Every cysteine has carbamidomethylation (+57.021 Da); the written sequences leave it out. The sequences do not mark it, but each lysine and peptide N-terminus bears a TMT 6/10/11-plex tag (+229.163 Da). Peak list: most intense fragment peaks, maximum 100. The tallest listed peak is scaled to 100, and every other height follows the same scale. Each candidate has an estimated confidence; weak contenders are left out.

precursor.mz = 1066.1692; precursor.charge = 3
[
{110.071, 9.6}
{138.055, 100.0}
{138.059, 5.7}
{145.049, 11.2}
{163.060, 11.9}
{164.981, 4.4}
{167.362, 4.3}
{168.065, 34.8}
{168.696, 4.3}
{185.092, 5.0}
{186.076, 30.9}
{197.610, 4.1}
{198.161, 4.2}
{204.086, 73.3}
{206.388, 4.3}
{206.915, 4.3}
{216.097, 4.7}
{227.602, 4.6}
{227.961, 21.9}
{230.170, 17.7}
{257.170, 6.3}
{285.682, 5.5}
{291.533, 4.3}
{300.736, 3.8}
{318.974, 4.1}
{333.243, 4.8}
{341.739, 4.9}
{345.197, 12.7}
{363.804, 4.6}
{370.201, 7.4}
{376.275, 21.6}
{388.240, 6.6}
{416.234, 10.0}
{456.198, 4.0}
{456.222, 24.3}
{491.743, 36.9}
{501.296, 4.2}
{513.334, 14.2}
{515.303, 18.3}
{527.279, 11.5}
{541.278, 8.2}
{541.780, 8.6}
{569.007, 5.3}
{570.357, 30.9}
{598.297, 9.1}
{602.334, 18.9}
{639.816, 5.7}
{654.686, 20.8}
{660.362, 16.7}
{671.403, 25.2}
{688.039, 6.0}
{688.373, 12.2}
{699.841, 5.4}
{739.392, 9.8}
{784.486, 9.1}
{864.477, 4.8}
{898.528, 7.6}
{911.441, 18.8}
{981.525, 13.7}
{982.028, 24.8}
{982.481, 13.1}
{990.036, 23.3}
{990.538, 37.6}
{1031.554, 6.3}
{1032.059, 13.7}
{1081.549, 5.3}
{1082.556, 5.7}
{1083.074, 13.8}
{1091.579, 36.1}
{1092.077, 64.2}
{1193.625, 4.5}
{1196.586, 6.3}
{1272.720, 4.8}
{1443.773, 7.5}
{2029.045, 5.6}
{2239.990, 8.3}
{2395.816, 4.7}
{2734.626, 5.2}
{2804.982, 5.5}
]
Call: DAVSHGDAVN(HexNAc2Hex5)ITGHK via the M+1 peak (90%)
Molecular formula: C125[13C]8H217N25[15N]2O62
Bond coverage: 13 of 14
Protein's organism: Drosophila melanogaster
Precursor neutral mass: 3195.486 Da (M+1 peak)
Annotated peaks: H immonium 110.071, oxonium HexNAc fragment 138.055, oxonium HexNAc-2H2O 168.065, oxonium HexNAc-H2O 186.076, oxonium HexNAc 204.086, tag ion 230.170, y2^2 257.170, y3^2 285.682, b1 345.197, b5^2 370.201, y1 376.275, a2 388.240, b2 416.234, b7^2 456.222, b8^2 491.743, y2 513.334, b3 515.303, b9^2 541.278, b9^2 iso1 541.780, y3 570.357, b10^2 598.297, b4 602.334, Y0^3 660.362, y4 671.403, b5 739.392, y5 784.486, y6 898.528, b7 911.441, b8 982.481, Y0^2 990.036, Y0^2 iso1 990.538, b9 1081.549, b9 iso1 1082.556, Y1^2 1091.579, Y1^2 iso1 1092.077

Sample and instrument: Taxon: Drosophila melanogaster. Sample details: material: embryos; time: 18-24 h after egg laying; extract: anti-HA immunoprecipitation; mixed conditions: BRWD3-HA IP and Oregon-R control IP, 3 replicates each. The enzyme used for digestion was trypsin. Fragmentation by HCD; spectra measured on Orbitrap Fusion.